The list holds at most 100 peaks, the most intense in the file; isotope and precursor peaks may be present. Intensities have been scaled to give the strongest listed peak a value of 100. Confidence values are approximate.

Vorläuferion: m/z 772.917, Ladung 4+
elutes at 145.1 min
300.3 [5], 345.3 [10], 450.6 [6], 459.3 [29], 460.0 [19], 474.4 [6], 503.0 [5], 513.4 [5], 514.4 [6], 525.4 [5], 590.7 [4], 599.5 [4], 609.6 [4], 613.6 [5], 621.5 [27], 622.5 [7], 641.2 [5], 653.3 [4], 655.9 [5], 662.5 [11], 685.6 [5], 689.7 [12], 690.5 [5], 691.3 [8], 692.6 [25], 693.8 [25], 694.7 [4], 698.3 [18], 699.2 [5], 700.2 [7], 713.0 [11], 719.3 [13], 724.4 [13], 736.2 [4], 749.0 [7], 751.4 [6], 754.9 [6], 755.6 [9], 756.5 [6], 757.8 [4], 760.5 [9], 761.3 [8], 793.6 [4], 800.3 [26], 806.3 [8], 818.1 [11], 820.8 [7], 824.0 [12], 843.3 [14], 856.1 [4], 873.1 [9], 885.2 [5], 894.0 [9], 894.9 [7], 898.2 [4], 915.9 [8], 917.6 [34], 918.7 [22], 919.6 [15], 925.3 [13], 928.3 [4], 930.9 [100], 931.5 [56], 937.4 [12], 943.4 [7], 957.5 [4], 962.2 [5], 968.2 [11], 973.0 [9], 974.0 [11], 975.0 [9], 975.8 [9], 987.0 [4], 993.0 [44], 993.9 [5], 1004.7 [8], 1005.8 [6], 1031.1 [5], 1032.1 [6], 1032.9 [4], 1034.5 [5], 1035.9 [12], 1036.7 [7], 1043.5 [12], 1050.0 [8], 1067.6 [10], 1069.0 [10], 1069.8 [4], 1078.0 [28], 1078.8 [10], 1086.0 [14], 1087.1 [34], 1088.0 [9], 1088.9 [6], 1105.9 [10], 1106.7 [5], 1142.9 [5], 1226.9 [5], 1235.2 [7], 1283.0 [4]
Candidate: LGEPQLLYIDLHLIHEVTSPQAFEGLR 99%
Formula: C142H222N36O41 | Monoisotopic mass: 3087.6393 Da | Cleavages seen: 9 of 26 | From protein: 3-isopropylmalate dehydratase large subunit (leuC, A6QIQ5) | Measured neutral mass: 3087.639 Da
Annotation: 300.3 is b3, 345.3 is y3, 459.3 is y8 2+, 474.4 is y4, 525.4 is b5, 621.5 is y5, 622.5 is y5 M+1, 692.6 is y6, 736.2 is y13 2+, 917.6 is y8, 918.7 is y8 M+1, 930.9 is y24 3+, 974.0 is y25 3+ or y17 2+, 993.0 is b17 2+ or y26 3+, 1004.7 is y9, 1043.5 is b18 2+, 1283.0 is y22 2+

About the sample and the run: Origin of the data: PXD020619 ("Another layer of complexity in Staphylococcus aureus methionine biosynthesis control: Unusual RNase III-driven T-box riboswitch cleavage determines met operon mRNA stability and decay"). Species sampled: Staphylococcus aureus subsp. aureus str. Newman. Sample conditions: strain: Newman; material: cells; medium: chemically defined medium without methionine; treatment: methionine addition after methionine deprivation; dose: 10 mM methionine; time: 60 min after methionine addition; method: Orbitrap Elite, label-free. Digestion was done with trypsin. Precursor fragmentation: CID. Fragments were measured at unit resolution, so match them within 0.5 m/z.